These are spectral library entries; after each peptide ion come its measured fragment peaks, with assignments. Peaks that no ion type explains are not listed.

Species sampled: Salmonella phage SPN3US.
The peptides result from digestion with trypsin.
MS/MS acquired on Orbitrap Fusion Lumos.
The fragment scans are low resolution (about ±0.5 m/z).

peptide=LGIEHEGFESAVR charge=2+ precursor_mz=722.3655
110.11 30 immonium H
143.14 10 a2
171.13 13 b2
175.14 35 y1
257.16 7 y2-NH3
274.19 5 y2
284.14 16 b3
345.16 8 y3
396.18 8 b4-NH3
413.24 7 b4
432.25 24 y4
516.26 65 y9(2+)
522.23 18 a5
550.26 19 b5
561.29 14 y5
580.67 15 y10(2+)
637.28 9 y11(2+)
651.31 9 a6
665.77 24 y12(2+)
679.25 16 b6
708.32 14 y6
713.36 16 precursor-H2O(2+)
765.35 100 y7
766.36 7 y7 isotope
876.36 10 y8-H2O
894.32 88 y8
895.28 9 y8 isotope
1031.35 54 y9
1032.45 7 y9 isotope
Certainty: 99%

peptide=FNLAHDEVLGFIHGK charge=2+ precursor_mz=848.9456
110.02 89 immonium H
129.16 21 y1-H2O
147.11 12 y1
186.12 9 y2-H2O
187.08 12 y2-NH3
204.13 37 y2
234.16 10 a2
245.14 13 b2-NH3
262.14 100 b2
323.12 15 y3-H2O
341.20 100 y3
375.20 47 b3
446.18 14 b4
454.16 25 y4
548.81 9 b10(2+) or y10-H2O(2+)
555.23 17 a5
583.31 24 b5 or y5-H2O
601.37 12 y5
626.25 39 y11(2+)
658.27 30 y6
661.90 16 y12(2+)
698.19 19 b6
718.34 11 y13(2+)
771.43 24 y7
775.52 18 y14(2+)
827.32 27 b7
839.96 22 precursor-H2O(2+)
870.45 17 y8
926.38 26 b8
982.44 10 y9-NH3
999.50 23 y9
1039.42 17 b9
1096.44 24 b10
1114.44 38 y10
1243.44 22 b11
1251.45 26 y11
1322.54 9 y12
1356.49 14 b12
Certainty: 99%

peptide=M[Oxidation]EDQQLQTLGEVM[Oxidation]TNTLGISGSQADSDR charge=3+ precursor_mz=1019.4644
175.05 30 y1
249.06 12 a2
277.15 17 b2
377.15 40 y3
378.17 8 y3 isotope
392.15 14 b3
492.18 16 y4
502.24 8 b4-H2O
520.17 23 b4
563.20 21 y5
564.20 10 y5 isotope
648.16 36 b5
649.21 10 b5 isotope
691.21 12 y6
733.28 11 a6
743.25 8 b6-H2O
744.20 9 b6-NH3
761.26 31 b6 or y15(2+)
778.26 17 y7
835.34 50 y8
836.30 20 y8 isotope
872.41 8 b7-NH3
889.30 14 b7
890.35 9 b7 isotope
905.36 9 y9-NH3
922.34 100 y9
923.28 31 y9 isotope
972.31 9 b8-H2O
990.41 10 b8
1035.38 21 y10
1085.38 7 b9-H2O
1092.39 93 y11
1093.40 42 y11 isotope
1103.45 8 b9
1205.46 16 y12
1206.47 10 y12 isotope
Certainty: 99%

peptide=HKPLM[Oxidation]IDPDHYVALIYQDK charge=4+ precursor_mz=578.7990
110.21 50 immonium H
129.19 31 y1-H2O
136.11 100 immonium Y
147.21 19 y1
244.15 27 y2-H2O
262.15 17 y2
266.20 17 b2
345.19 81 b3-H2O
401.12 48 b10(3+)
532.51 36 b9(2+)
553.26 28 y4
601.03 43 b10(2+)
666.29 17 y5
850.40 17 y7
851.39 19 b7
Certainty: 99%